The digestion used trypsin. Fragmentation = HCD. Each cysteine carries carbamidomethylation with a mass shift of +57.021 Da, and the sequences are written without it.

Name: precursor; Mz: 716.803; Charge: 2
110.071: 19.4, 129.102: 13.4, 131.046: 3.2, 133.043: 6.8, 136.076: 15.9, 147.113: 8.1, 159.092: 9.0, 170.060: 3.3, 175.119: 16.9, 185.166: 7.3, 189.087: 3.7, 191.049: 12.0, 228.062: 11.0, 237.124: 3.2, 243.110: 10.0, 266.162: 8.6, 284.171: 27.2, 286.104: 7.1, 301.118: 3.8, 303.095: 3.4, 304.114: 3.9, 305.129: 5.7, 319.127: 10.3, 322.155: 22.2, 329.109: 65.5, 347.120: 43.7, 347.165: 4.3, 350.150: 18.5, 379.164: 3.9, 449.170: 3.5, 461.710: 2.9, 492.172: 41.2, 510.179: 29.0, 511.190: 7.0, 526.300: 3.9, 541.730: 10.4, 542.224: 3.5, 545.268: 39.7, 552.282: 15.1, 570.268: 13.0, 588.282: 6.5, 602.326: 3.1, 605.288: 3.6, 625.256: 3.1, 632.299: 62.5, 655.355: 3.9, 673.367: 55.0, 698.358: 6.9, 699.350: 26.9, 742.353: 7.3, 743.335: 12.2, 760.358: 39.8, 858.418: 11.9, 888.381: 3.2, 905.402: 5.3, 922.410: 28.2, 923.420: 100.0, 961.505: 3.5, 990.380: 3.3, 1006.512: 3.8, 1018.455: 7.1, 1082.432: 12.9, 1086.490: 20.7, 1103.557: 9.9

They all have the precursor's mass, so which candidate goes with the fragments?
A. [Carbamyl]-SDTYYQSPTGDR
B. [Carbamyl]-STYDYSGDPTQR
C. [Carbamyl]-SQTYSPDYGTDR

A. For the b and y ions, the match counts are 10 for A, 5 for B and 2 for C.

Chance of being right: 99%
Peaks accounted for:
131.046 → b1
136.076 → Y immonium
175.119 → y1
228.062 → b2-H2O
319.127 → a3
329.109 → b3-H2O
347.120 → b3
347.165 → y3
379.164 → internal-YQS
492.172 → b4-H2O
510.179 → b4
542.224 → internal-YYQS
545.268 → y5
632.299 → y6
742.353 → y7-H2O
743.335 → y7-NH3
760.358 → y7
905.402 → y8-H2O
923.420 → y8
1086.490 → y9